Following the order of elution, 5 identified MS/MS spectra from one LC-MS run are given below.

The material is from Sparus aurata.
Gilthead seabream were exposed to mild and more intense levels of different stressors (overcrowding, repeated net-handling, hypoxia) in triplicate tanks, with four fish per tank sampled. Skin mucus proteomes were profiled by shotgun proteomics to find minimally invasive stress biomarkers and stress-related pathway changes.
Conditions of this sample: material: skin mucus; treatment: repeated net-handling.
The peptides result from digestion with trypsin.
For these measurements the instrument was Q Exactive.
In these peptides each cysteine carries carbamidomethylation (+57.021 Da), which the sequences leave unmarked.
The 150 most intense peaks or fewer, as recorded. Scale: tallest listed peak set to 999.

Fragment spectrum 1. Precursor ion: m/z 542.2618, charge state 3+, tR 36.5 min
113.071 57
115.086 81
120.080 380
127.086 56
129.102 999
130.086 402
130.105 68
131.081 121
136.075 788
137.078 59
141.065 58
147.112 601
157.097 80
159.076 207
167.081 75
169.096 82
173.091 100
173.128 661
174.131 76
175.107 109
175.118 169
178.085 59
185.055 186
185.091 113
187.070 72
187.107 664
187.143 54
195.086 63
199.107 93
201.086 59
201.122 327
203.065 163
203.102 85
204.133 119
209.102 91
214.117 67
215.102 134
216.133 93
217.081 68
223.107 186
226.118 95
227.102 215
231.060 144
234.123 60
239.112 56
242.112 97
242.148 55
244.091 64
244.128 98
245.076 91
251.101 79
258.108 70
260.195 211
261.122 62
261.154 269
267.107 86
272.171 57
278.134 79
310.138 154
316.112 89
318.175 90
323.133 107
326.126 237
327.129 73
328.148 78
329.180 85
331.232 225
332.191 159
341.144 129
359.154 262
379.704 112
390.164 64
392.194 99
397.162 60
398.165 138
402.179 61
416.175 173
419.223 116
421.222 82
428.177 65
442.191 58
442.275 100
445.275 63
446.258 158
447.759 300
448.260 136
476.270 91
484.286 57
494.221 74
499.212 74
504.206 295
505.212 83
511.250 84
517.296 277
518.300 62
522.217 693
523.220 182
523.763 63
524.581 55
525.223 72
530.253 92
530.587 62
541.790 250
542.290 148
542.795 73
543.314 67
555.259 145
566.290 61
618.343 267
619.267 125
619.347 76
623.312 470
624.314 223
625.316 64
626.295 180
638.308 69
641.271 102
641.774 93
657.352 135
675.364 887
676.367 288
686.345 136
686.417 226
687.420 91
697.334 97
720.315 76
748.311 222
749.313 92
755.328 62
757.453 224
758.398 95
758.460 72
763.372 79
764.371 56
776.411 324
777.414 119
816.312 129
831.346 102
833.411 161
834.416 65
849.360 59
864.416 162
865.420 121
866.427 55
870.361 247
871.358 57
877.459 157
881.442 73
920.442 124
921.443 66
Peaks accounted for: y1 at 147.11, y2 at 260.20, y3 at 331.23, y4 at 446.26, y5 at 517.30, y6 at 618.34, y7 at 675.36, y8 at 776.41, y9 at 877.46, b2 at 231.06, b3 at 359.15, b4 at 522.22, b5 at 619.27, b5++ at 310.14, b6 at 748.31, b7 at 849.36, y1-H2O at 129.10, y1-NH3 at 130.09, y7-H2O at 657.35, y7-H2O++ at 329.18, y8-H2O at 758.40, y8-H2O++ at 379.70, b3-H2O at 341.14, b4-H2O at 504.21, b7-H2O at 831.35, b7-H2O++ at 416.18, a2 at 203.07, a4 at 494.22, a6 at 720.32, internal ADA at 258.11, internal PET at 328.15, internal YPE at 390.16, imm. Y at 136.08, y1-H2O 13C at 130.11, imm. Y 13C at 137.08, b4-H2O 13C at 505.21, y5 13C at 518.30, b4 13C at 523.22, y6 13C at 619.35, y7 13C at 676.37, b6 13C at 749.31, y8 13C at 777.41
Candidate: DDKYPETTGTADAIK
P(correct): 0.99
Another precursor seems to contribute: MGHAGAIIAGGK [z=2] - y2 at 204.13, y3 at 261.15, b3 at 326.13, y4 at 332.19, b4 at 397.16, y5 at 445.28, b6 at 525.22, b7 at 638.31, y8 at 686.42, y9 at 757.45

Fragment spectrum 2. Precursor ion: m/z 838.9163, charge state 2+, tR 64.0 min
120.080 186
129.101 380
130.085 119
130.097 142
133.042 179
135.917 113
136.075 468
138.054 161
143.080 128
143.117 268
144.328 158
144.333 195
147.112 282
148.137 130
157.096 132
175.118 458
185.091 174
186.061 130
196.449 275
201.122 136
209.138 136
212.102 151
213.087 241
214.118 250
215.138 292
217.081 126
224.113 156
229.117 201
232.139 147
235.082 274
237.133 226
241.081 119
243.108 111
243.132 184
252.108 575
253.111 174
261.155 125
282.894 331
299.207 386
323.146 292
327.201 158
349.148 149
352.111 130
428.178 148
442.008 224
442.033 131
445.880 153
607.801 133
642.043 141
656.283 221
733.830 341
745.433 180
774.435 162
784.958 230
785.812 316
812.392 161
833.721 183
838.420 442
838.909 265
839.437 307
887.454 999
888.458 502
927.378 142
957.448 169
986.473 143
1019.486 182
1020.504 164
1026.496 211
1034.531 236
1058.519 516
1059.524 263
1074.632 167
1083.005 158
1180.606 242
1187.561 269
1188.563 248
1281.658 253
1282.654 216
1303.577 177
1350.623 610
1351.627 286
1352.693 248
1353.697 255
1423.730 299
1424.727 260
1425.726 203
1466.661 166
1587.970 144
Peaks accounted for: y1 at 175.12, y2 at 232.14, y8 at 887.45, y10 at 1058.52, y11 at 1187.56, y12 at 1350.62, b2 at 157.10, b3 at 214.12, b4 at 327.20, a2 at 129.10, a4 at 299.21, prec++ at 838.91, imm. Y at 136.08, y8 13C at 888.46, y10 13C at 1059.52, y11 13C at 1188.56, y12 13C at 1351.63
Candidate: VGGIYEGNPSLTQEGR
P(correct): 0.99

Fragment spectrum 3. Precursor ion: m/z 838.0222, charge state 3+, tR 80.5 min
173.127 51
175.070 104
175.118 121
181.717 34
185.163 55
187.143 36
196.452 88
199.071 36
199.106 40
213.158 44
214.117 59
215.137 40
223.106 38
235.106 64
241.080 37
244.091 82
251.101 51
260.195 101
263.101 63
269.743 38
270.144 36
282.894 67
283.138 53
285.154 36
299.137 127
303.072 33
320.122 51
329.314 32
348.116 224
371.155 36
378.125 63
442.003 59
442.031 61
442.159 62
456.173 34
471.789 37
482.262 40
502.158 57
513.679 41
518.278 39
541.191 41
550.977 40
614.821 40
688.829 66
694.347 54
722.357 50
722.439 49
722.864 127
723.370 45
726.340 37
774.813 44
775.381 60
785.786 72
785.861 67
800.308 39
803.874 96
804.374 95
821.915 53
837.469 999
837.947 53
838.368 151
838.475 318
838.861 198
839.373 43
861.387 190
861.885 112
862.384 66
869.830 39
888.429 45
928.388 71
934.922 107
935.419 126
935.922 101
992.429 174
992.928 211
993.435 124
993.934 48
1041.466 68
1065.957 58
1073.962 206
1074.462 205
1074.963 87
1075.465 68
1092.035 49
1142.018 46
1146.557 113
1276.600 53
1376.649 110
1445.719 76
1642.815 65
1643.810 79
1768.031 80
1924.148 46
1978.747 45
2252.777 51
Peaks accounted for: y2 at 260.20, y4 at 518.28, y6 at 775.38, y9 at 1146.56, y11 at 1376.65, y11++ at 688.83, y13++ at 803.87, y14++ at 861.39, y15++ at 934.92, y16++ at 992.43, y17++ at 1073.96, b3-H2O at 348.12, a2 at 175.07, internal DFD at 378.13, internal YYD at 442.16, internal YDFD at 541.19, y13++ 13C at 804.37, y14++ 13C at 861.89, y14++ 13C2 at 862.38, y15++ 13C at 935.42, y15++ 13C2 at 935.92, y16++ 13C at 992.93, y16++ 13C2 at 993.44, y16++ 13C3 at 993.93, y17++ 13C at 1074.46, y17++ 13C2 at 1074.96, y17++ 13C3 at 1075.47
Candidate: DSYYDFDTETEDQKQEEELK
P(correct): 0.99

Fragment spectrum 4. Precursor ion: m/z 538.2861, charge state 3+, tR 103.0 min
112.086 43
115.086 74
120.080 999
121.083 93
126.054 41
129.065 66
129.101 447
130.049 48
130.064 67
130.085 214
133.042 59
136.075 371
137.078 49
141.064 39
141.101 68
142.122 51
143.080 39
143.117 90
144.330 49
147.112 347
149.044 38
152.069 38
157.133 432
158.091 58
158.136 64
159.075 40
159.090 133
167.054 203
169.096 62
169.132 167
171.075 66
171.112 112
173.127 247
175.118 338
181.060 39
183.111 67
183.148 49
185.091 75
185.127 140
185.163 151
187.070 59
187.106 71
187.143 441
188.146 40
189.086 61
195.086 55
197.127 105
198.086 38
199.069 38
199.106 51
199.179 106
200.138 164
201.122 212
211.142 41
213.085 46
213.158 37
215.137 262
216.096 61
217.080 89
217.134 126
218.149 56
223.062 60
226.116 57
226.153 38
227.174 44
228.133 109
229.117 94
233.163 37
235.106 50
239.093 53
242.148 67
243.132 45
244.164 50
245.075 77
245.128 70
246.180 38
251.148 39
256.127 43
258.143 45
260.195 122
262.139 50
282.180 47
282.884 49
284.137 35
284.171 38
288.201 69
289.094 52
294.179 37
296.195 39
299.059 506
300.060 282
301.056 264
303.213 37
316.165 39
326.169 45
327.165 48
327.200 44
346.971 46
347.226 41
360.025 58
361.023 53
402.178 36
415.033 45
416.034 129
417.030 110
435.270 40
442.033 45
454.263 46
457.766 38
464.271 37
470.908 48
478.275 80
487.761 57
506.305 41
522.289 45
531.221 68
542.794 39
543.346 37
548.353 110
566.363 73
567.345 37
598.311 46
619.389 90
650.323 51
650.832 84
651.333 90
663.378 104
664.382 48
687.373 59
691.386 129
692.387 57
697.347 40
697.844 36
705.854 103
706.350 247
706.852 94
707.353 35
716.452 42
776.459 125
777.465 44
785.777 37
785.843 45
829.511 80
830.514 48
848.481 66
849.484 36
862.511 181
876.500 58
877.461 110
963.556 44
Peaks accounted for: y1 at 175.12, y2 at 288.20, y3 at 435.27, y4 at 548.35, y5 at 663.38, y6 at 776.46, y9++ at 542.79, y11++ at 650.83, b2 at 185.13, y1-NH3 at 158.09, y10-H2O++ at 598.31, y12-H2O++ at 705.85, y12-NH3++ at 706.35, a2 at 157.13, imm. R-NH3 at 112.09, imm. F at 120.08, imm. F 13C at 121.08, a2 13C at 158.14, y11++ 13C at 651.33, y5 13C at 664.38, y12-NH3++ 13C at 706.85, y12-NH3++ 13C2 at 707.35, y6 13C at 777.47
Candidate: ALQSENGHLDLFLR
P(correct): 0.99

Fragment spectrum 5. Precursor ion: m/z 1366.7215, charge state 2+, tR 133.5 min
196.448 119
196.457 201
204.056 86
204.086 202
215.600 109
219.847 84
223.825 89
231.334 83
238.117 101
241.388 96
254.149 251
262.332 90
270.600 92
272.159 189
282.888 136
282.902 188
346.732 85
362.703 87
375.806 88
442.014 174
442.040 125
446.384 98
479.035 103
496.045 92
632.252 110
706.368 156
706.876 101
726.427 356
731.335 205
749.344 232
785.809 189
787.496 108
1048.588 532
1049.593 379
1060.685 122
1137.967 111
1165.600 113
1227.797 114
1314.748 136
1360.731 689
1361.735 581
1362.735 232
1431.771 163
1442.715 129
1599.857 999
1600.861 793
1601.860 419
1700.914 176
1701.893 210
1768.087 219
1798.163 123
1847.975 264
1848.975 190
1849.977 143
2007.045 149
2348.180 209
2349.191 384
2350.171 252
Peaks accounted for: y6 at 726.43, y9 at 1048.59, y12 at 1360.73, y13 at 1431.77, y15 at 1599.86, y16 at 1700.91, y17 at 1847.98, b3 at 272.16, b24 at 2348.18, y23-H2O++ at 1165.60, b3-H2O at 254.15, y9 13C at 1049.59, y12 13C at 1361.74, y12 13C2 at 1362.74, y15 13C at 1600.86, y15 13C2 at 1601.86, y17 13C at 1848.98, y17 13C2 at 1849.98, b24 13C at 2349.19
Candidate: VATIPSASSAFTPAAPSQPPQPPFPLR
P(correct): 0.90